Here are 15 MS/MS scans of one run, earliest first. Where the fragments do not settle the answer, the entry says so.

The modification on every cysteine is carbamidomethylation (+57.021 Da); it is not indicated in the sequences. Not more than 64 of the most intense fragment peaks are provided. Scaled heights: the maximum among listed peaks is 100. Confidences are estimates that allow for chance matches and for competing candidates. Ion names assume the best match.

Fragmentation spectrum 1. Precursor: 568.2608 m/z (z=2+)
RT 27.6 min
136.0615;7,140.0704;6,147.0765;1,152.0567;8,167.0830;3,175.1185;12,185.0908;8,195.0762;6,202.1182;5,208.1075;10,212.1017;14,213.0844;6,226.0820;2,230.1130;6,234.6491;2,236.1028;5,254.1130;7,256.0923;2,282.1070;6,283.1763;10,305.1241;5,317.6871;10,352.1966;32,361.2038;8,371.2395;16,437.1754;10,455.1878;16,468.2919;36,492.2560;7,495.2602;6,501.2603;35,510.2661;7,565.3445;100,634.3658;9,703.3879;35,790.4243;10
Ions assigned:
| m/z | ion |
|---|---|
| 175.1185 | y1 +R |
| 371.2395 | y3 +PV |
| 468.2919 | y4 +P |
| 565.3445 | y5 +P |
| 283.1763 | y5^2+ |
| 230.1130 | b2 +QT |
| 634.3658 | y6-H3PO4 |
| 317.6871 | y6-H3PO4^2+ |
| 361.2038 | y7-H3PO4^2+ |
| 212.1017 | b2-H2O |
| 213.0844 | b2-NH3 |
| 202.1182 | a2 |
Peptide: QTSSS[Phospho]PPPVR (confidence 0.95)
PTMs: phosphorylation on S5 | Chemical formula: C44H75N14O19P | Specificity: one end was not made by the enzyme

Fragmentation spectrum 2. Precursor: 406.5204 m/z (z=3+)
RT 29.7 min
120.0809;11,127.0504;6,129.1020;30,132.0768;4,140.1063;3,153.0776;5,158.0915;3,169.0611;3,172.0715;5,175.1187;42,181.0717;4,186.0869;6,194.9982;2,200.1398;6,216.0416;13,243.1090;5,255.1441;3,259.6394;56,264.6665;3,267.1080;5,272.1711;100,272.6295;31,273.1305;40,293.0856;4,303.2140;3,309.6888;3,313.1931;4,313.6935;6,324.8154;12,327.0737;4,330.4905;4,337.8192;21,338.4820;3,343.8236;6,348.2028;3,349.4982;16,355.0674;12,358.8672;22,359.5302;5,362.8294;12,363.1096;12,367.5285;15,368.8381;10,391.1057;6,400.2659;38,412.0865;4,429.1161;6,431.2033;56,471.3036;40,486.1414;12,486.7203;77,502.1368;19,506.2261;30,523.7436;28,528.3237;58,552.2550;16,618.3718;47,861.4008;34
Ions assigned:
| m/z | ion |
|---|---|
| 175.1187 | y1 +R |
| 272.1711 | y2 +P |
| 400.2659 | y3 +K |
| 471.3036 | y4 +A |
| 618.3718 | y5 +F |
| 309.6888 | y5^2+ |
| 861.4008 | y6 +Y[Phospho] |
| 431.2033 | y6^2+ |
| 523.7436 | y8^2+ +GQ |
| 349.4982 | y8^3+ |
| 552.2550 | y9^2+ +G |
| 172.0715 | b3 +GGG |
| 158.0915 | y1-NH3 |
| 255.1441 | y2-NH3 |
| 486.7203 | y7-NH3^2+ |
| 186.0869 | internal-GQ |
| 200.1398 | internal-AK |
| 243.1090 | internal-GGQ |
| 363.1096 | internal-Y[Phospho]F-CO |
| 391.1057 | internal-Y[Phospho]F |
| 429.1161 | internal-GQY[Phospho] |
| 486.1414 | internal-GGQY[Phospho] |
| 120.0809 | imm. F |
| 216.0416 | imm. Y(ph) |
Peptide: GGGGQY[Phospho]FAKPR (confidence 0.99)
PTMs: phosphorylation on Y6 | Chemical formula: C51H77N16O17P | Specificity: one end was not made by the enzyme

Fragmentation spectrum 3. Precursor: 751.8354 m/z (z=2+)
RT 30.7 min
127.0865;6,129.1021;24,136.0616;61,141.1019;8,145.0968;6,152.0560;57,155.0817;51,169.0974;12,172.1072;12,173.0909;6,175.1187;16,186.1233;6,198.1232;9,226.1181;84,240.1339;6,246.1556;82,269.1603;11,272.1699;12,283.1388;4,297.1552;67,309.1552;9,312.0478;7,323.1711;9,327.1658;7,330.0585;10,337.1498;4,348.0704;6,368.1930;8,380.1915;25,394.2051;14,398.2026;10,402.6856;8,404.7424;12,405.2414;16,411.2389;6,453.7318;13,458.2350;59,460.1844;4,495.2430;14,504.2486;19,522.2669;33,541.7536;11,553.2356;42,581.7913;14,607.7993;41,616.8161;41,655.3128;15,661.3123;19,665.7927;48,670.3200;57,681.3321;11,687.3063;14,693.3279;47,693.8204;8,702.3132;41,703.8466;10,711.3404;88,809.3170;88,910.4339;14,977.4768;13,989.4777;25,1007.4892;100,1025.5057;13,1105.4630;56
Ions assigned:
| m/z | ion |
|---|---|
| 175.1187 | y1 +R |
| 246.1556 | y2 +A |
| 458.2350 | y4 +PD |
| 809.3170 | y7 +PSS[Phospho] |
| 1105.4630 | y10 +PAQ |
| 553.2356 | y10^2+ |
| 665.7927 | y13^2+ +PGA |
| 173.0909 | b2 +AT |
| 327.1658 | b4 +PG |
| 398.2026 | b5 +A |
| 711.3404 | y7-H3PO4 |
| 460.1844 | y8-H2O^2+ |
| 910.4339 | y9-H3PO4 |
| 1007.4892 | y10-H3PO4 |
| 504.2486 | y10-H3PO4^2+ |
| 155.0817 | b2-H2O |
| 309.1552 | b4-H2O |
| 380.1915 | b5-H2O |
| 145.0968 | a2 |
| 141.1019 | internal-AP-CO |
| 169.0974 | internal-AP |
| 198.1232 | internal-QP-CO |
| 226.1181 | internal-QP |
| 240.1339 | internal-APA |
| 297.1552 | internal-PAQ |
| 323.1711 | internal-PGAP |
| 368.1930 | internal-APAQ |
| 394.2051 | internal-PAQP |
| 522.2669 | internal-PGAPAQ |
Peptide: ATPGAPAQPSS[Phospho]PDAR (confidence 0.85); alternatively ATPGAPAQPS[Phospho]SPDAR (confidence 0.15)
PTMs: phosphorylation on S11 | Chemical formula: C59H96N19O25P | Specificity: one end was not made by the enzyme

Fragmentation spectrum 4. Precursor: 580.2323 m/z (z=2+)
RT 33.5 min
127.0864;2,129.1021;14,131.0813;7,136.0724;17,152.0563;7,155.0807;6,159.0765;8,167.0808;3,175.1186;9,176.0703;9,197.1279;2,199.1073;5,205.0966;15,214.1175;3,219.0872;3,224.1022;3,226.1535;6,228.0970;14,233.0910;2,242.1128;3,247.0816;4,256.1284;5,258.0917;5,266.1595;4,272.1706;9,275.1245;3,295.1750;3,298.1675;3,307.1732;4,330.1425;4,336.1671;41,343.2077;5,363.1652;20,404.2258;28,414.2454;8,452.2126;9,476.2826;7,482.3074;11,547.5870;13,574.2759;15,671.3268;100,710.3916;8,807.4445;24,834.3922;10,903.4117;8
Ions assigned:
| m/z | ion |
|---|---|
| 175.1186 | y1 +R |
| 272.1706 | y2 +P |
| 343.2077 | y3 +A |
| 414.2454 | y4 +A |
| 574.2759 | y5 +C |
| 671.3268 | y6 +P |
| 336.1671 | y6^2+ |
| 834.3922 | y7 +Y |
| 159.0765 | b2 +SA |
| 903.4117 | y8-H3PO4 |
| 452.2126 | y8-H3PO4^2+ |
| 228.0970 | b3-H3PO4 |
| 131.0813 | a2 |
| 258.0917 | internal-PC |
Peptide: SAS[Phospho]YPCAAPR (confidence 0.99)
PTMs: phosphorylation on S3 | Chemical formula: C45H71N14O18PS

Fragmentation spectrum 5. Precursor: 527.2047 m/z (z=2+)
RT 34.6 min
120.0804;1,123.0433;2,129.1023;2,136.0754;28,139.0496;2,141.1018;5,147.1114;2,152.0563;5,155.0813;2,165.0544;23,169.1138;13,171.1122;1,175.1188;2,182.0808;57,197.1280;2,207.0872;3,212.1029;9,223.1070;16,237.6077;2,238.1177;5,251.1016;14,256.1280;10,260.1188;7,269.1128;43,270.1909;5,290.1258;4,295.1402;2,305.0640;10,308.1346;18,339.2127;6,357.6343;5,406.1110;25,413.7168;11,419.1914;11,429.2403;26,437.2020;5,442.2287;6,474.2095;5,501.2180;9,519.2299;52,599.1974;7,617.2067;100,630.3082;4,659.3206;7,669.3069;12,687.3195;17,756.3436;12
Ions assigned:
| m/z | ion |
|---|---|
| 182.0808 | y1 +Y |
| 269.1128 | y2 +S |
| 437.2020 | y4 +PA |
| 305.0640 | b2 +S[Phospho]H |
| 406.1110 | b3 +T |
| 617.2067 | b5 +PN |
| 357.6343 | b6^2+ +P |
| 251.1016 | y2-H2O |
| 419.1914 | y4-H2O |
| 207.0872 | b2-H3PO4 |
| 308.1346 | b3-H3PO4 |
| 519.2299 | b5-H3PO4 |
| 599.1974 | b5-H2O |
| 260.1188 | b5-H3PO4^2+ |
| 687.3195 | b7-H3PO4 |
| 212.1029 | internal-PN |
| 238.1177 | internal-PAS-H2O |
| 256.1280 | internal-PAS |
| 136.0754 | imm. Y |
Peptide: S[Phospho]HTPNPASY (confidence 0.85); alternatively SHT[Phospho]PNPASY (confidence 0.10)
PTMs: phosphorylation on S1 | Chemical formula: C42H61N12O18P | Specificity: one end was not made by the enzyme

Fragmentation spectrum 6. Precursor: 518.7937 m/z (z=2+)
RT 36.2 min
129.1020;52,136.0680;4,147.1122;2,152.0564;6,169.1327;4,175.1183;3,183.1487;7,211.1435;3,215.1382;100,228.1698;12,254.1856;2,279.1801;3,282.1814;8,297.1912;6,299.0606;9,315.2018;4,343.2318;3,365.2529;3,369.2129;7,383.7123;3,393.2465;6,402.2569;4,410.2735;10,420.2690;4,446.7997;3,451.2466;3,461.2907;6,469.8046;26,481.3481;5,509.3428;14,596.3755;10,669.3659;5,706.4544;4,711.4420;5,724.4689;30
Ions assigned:
| m/z | ion |
|---|---|
| 215.1382 | y2 +PV |
| 343.2318 | y3 +K |
| 228.1698 | b2 +KV |
| 711.4420 | y7-H3PO4 |
| 211.1435 | b2-NH3 |
| 297.1912 | b3-H3PO4 |
| 410.2735 | b4-H3PO4 |
| 509.3428 | b5-H3PO4 |
| 596.3755 | b6-H3PO4 |
| 724.4689 | b7-H3PO4 |
| 451.2466 | b8-H2O^2+ |
| 469.8046 | prec-H3PO4^2+ |
| 315.2018 | internal-VSK |
Peptide: KVS[Phospho]IVSKPV (confidence 0.80); alternatively KVSIVS[Phospho]KPV (confidence 0.20)

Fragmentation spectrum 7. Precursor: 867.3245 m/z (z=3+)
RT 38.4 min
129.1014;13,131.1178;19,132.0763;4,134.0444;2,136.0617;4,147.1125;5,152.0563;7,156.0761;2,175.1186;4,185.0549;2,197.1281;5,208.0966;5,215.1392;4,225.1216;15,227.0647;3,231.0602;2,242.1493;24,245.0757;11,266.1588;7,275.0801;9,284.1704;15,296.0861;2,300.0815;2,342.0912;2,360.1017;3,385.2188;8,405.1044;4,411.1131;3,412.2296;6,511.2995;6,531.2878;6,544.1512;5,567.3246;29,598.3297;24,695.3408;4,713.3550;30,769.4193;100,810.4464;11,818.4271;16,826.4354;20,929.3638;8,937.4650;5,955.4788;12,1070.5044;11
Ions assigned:
| m/z | ion |
|---|---|
| 147.1125 | y1 +K |
| 284.1704 | y2 +H |
| 412.2296 | y3 +Q |
| 511.2995 | y4 +V |
| 598.3297 | y5 +S |
| 713.3550 | y6 +D |
| 826.4354 | y7 +L |
| 955.4788 | y8 +E |
| 1070.5044 | y9 +D |
| 242.1493 | b2 +LQ |
| 129.1014 | y1-H2O |
| 266.1588 | y2-H2O |
| 695.3408 | y6-H2O |
| 937.4650 | y8-H2O |
| 929.3638 | y16-H3PO4^2+ |
| 225.1216 | b2-NH3 |
| 342.0912 | internal-DED-H2O |
| 360.1017 | internal-DED |
| 405.1044 | internal-CED |
Peptide: LQNCEDEDS[Phospho]DEDDELDSVQHK (confidence 0.99)
PTMs: phosphorylation on S9 | Chemical formula: C98H151N28O51PS | Specificity: one end was not made by the enzyme

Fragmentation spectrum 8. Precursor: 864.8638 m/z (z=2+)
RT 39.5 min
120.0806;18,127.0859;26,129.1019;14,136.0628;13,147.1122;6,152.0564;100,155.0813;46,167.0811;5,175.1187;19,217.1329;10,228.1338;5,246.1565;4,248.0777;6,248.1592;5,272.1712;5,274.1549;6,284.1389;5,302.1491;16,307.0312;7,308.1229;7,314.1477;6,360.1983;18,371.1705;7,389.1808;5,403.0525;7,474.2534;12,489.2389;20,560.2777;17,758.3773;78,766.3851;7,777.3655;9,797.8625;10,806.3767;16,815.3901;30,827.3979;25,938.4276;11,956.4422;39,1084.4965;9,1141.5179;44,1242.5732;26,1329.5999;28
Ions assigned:
| m/z | ion |
|---|---|
| 175.1187 | y1 +R |
| 246.1565 | y2 +A |
| 360.1983 | y3 +N |
| 489.2389 | y4 +E |
| 560.2777 | y5 +A |
| 758.3773 | y7 +PT |
| 155.0813 | b2 +GP |
| 302.1491 | b3 +F |
| 389.1808 | b4 +S |
| 827.3979 | y8-H3PO4 |
| 956.4422 | y9-H3PO4 |
| 1084.4965 | y10-H3PO4 |
| 1141.5179 | y11-H3PO4 |
| 1242.5732 | y12-H3PO4 |
| 1329.5999 | y13-H3PO4 |
| 284.1389 | b3-H2O |
| 371.1705 | b4-H2O |
| 127.0859 | a2 |
| 274.1549 | a3 |
| 120.0806 | imm. F |
Peptide: GPFSTGQES[Phospho]PTAENAR (confidence 0.99)
PTMs: phosphorylation on S9 | Chemical formula: C68H106N21O30P | Specificity: one end was not made by the enzyme

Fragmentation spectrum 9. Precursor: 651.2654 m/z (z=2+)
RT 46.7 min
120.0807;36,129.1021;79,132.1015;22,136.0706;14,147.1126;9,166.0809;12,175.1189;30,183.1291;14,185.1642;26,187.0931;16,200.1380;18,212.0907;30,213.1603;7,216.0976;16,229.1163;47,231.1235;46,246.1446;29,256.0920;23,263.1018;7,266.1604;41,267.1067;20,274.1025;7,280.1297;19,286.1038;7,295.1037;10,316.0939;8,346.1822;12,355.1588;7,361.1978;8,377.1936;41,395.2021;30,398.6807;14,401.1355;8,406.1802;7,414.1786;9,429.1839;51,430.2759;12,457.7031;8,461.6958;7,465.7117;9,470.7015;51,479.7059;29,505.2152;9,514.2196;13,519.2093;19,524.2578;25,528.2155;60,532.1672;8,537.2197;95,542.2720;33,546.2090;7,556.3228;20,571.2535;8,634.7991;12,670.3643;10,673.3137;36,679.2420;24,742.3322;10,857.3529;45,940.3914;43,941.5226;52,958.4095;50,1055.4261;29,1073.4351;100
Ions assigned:
| m/z | ion |
|---|---|
| 132.1015 | y1 +L |
| 246.1446 | y2 +N |
| 266.1604 | b2 +KH |
| 395.2021 | b3 +E |
| 542.2720 | b4 +F |
| 673.3137 | b5 +M |
| 229.1163 | y2-NH3 |
| 377.1936 | b3-H2O |
| 524.2578 | b4-H2O |
| 742.3322 | b6-H3PO4 |
| 857.3529 | b7-H3PO4 |
| 429.1839 | b7-H3PO4^2+ |
| 958.4095 | b8-H3PO4 |
| 479.7059 | b8-H3PO4^2+ |
| 414.1786 | internal-HEF |
| 120.0807 | imm. F |
Peptide: KHEFMS[Phospho]DTNL (confidence 0.98)
PTMs: phosphorylation on S6 | Chemical formula: C52H81N14O21PS | Specificity: one end was not made by the enzyme

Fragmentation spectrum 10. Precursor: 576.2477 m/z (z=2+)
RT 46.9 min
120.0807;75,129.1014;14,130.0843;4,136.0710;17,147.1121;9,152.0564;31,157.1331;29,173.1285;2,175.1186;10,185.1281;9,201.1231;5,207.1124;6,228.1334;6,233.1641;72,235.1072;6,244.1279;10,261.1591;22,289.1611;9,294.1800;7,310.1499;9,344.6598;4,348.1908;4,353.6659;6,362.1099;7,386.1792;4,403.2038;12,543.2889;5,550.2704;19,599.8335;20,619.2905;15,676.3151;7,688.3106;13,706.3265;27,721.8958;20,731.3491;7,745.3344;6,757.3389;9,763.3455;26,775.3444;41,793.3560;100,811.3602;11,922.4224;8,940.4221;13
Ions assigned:
| m/z | ion |
|---|---|
| 175.1186 | y1 +R |
| 289.1611 | y3 +GG |
| 403.2038 | y4 +N |
| 550.2704 | y5 +F |
| 261.1591 | b2 +LF |
| 348.1908 | b3 +S |
| 386.1792 | y4-NH3 |
| 619.2905 | y6-H3PO4 |
| 310.1499 | y6-H3PO4^2+ |
| 706.3265 | y7-H3PO4 |
| 353.6659 | y7-H3PO4^2+ |
| 793.3560 | y8-H3PO4 |
| 940.4221 | y9-H3PO4 |
| 233.1641 | a2 |
| 207.1124 | internal-FS-CO |
| 235.1072 | internal-FS |
| 120.0807 | imm. F |
Peptide: LFSSS[Phospho]FNGGR (confidence 0.95)
PTMs: phosphorylation on S5 | Chemical formula: C47H71N14O18P

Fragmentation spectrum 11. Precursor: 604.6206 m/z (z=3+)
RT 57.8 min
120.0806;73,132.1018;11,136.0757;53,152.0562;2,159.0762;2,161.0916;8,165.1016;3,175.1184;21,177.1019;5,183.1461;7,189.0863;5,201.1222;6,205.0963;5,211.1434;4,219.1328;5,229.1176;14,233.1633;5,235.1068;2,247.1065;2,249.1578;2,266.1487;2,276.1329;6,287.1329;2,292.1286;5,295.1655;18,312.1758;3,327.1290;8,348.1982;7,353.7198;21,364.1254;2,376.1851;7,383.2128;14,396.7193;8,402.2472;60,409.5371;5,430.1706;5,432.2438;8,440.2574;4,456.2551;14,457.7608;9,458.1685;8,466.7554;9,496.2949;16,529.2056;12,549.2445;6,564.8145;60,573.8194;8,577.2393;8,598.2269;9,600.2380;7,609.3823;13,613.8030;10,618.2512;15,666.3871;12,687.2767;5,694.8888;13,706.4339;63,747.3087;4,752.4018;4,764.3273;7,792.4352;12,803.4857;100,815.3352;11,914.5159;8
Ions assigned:
| m/z | ion |
|---|---|
| 175.1184 | y1 +R |
| 312.1758 | y2 +H |
| 383.2128 | y3 +A |
| 496.2949 | y4 +L |
| 609.3823 | y5 +L |
| 706.4339 | y6 +P |
| 353.7198 | y6^2+ |
| 803.4857 | y7 +P |
| 402.2472 | y7^2+ |
| 189.0863 | b2 +TS |
| 914.5159 | y8-NH3 |
| 457.7608 | y8-NH3^2+ |
| 161.0916 | a2 |
| 177.1019 | internal-GF-CO |
| 205.0963 | internal-GF |
| 211.1434 | internal-PL |
| 235.1068 | internal-FS |
| 276.1329 | internal-FQ |
| 292.1286 | internal-FSG |
| 120.0806 | imm. F |
Peptide: TSSS[Phospho]FSGFQPPLLAHR (confidence 0.45); alternatively TSS[Phospho]SFSGFQPPLLAHR (confidence 0.30); alternatively TSSSFS[Phospho]GFQPPLLAHR (confidence 0.20)

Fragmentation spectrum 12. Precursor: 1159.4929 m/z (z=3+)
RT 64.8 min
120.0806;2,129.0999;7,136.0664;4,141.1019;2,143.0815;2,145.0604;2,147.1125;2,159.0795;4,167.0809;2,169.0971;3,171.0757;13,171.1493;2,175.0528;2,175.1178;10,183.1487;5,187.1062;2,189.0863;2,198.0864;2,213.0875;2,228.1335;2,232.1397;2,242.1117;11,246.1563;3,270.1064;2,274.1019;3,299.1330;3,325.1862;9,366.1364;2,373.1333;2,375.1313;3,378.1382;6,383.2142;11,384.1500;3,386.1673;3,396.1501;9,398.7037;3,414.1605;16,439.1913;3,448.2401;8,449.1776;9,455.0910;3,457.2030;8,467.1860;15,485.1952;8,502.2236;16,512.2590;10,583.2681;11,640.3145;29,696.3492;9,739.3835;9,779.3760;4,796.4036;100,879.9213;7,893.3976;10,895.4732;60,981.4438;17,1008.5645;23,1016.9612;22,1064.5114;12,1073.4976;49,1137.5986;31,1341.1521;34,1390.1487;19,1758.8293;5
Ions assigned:
| m/z | ion |
|---|---|
| 175.1178 | y1 +R |
| 246.1563 | y2 +A |
| 383.2142 | y3 +H |
| 512.2590 | y4 +E |
| 640.3145 | y5 +Q |
| 739.3835 | y6 +V |
| 796.4036 | y7 +G |
| 398.7037 | y7^2+ |
| 895.4732 | y8 +V |
| 448.2401 | y8^2+ |
| 1008.5645 | y9 +I |
| 1137.5986 | y10 +E |
| 189.0863 | b2 +TS |
| 502.2236 | b6 |
| 779.3760 | y7-NH3 |
| 171.0757 | b2-H2O |
| 242.1117 | b3-H2O |
| 299.1330 | b4-H2O |
| 414.1605 | b5-NH3 |
| 485.1952 | b6-NH3 |
| 141.1019 | internal-AP-CO |
| 169.0971 | internal-AP |
| 228.1335 | internal-LN |
| 325.1862 | internal-PLN |
| 373.1333 | internal-NEE |
| 583.2681 | internal-PLNEE |
Peptide: TSAGNAPLNEEINIAS[Phospho]S[Phospho]DS[Phospho]EVEIVGVQEHAR (confidence 0.75); alternatively another sequence or form (confidence 0.25)

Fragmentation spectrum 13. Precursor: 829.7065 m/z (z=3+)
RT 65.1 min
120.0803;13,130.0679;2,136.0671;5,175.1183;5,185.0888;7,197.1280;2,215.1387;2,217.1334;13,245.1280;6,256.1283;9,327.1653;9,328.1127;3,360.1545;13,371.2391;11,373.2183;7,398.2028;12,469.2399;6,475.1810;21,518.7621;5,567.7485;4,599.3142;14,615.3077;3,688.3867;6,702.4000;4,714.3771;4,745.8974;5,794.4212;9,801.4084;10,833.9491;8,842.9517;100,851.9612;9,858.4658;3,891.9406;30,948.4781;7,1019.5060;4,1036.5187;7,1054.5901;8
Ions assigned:
| m/z | ion |
|---|---|
| 175.1183 | y1 +R |
| 373.2183 | y3 +PT |
| 599.3142 | y5 +PE |
| 567.7485 | y9^2+ |
| 891.9406 | y15^2+ |
| 328.1127 | b3 +DDP |
| 475.1810 | b4 +F |
| 1036.5187 | y9-H3PO4 |
| 518.7621 | y9-H3PO4^2+ |
| 688.3867 | y12-H3PO4^2+ |
| 745.8974 | y13-H3PO4^2+ |
| 794.4212 | y14-H3PO4^2+ |
| 842.9517 | y15-H3PO4^2+ |
| 217.1334 | internal-PF-CO |
| 245.1280 | internal-PF |
| 360.1545 | internal-DPF |
| 120.0803 | imm. F |
Peptide: DDPFDDPPDLLIPDRS[Phospho]PEPTR (confidence 0.99)
PTMs: phosphorylation on S16 | Chemical formula: C105H160N27O41P | Specificity: one end was not made by the enzyme

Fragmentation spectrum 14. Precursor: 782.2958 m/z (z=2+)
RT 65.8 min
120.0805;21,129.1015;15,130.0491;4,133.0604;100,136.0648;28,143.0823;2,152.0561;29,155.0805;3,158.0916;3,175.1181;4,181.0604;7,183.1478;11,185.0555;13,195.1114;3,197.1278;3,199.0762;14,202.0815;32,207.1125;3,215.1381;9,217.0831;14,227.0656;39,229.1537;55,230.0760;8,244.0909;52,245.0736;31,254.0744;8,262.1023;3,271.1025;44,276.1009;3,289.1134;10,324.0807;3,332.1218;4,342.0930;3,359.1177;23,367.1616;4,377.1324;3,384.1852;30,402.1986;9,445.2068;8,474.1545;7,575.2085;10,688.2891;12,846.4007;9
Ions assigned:
| m/z | ion |
|---|---|
| 133.0604 | y1 +N |
| 262.1023 | y2 +E |
| 377.1324 | y3 +D |
| 202.0815 | b2 +NS |
| 289.1134 | b3 +S |
| 402.1986 | b4 +L |
| 244.0909 | y2-H2O |
| 245.0736 | y2-NH3 |
| 359.1177 | y3-H2O |
| 185.0555 | b2-NH3 |
| 271.1025 | b3-H2O |
| 384.1852 | b4-H2O |
| 846.4007 | b8-H3PO4 |
| 230.0760 | internal-DN |
| 120.0805 | imm. F |
Peptide: NSSLLS[Phospho]FDNEDEN (confidence 0.99)
PTMs: phosphorylation on S6 | Chemical formula: C60H91N16O31P | Specificity: one end was not made by the enzyme

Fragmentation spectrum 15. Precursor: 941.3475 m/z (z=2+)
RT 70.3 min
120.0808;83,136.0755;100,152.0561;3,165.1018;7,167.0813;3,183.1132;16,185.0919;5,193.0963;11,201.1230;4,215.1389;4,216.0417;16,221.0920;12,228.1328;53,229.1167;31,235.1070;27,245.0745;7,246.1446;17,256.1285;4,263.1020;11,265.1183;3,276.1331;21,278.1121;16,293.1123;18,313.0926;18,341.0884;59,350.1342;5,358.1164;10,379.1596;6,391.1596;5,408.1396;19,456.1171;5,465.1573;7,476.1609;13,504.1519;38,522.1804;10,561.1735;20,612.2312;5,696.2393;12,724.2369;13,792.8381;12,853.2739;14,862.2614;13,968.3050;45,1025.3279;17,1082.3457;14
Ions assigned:
| m/z | ion |
|---|---|
| 246.1446 | y2 +QV |
| 278.1121 | b3 +GGY |
| 522.1804 | b5 +ED |
| 862.2614 | b7 +PY[Phospho] |
| 1025.3279 | b8 +Y |
| 1082.3457 | b9 +G |
| 228.1328 | y2-H2O |
| 229.1167 | y2-NH3 |
| 350.1342 | internal-GYE |
| 391.1596 | internal-DFQ |
| 408.1396 | internal-YED |
| 456.1171 | internal-DPY[Phospho] |
| 465.1573 | internal-GYED |
| 504.1519 | internal-PY[Phospho]Y |
| 561.1735 | internal-PY[Phospho]YG |
| 724.2369 | internal-PY[Phospho]YGY |
| 853.2739 | internal-PY[Phospho]YGYE |
| 120.0808 | imm. F |
| 136.0755 | imm. Y |
| 216.0417 | imm. Y(ph) |
Peptide: GGYEDPY[Phospho]YGYEDFQV (confidence 0.85); alternatively another sequence or form (confidence 0.15)
PTMs: phosphorylation on Y7 | Chemical formula: C84H105N16O32P | Specificity: one end was not made by the enzyme

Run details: The sample was taken from Homo sapiens. The sample: material: cancer cell line. The proteins were cleaved with trypsin. The measurements were made on Q Exactive Plus.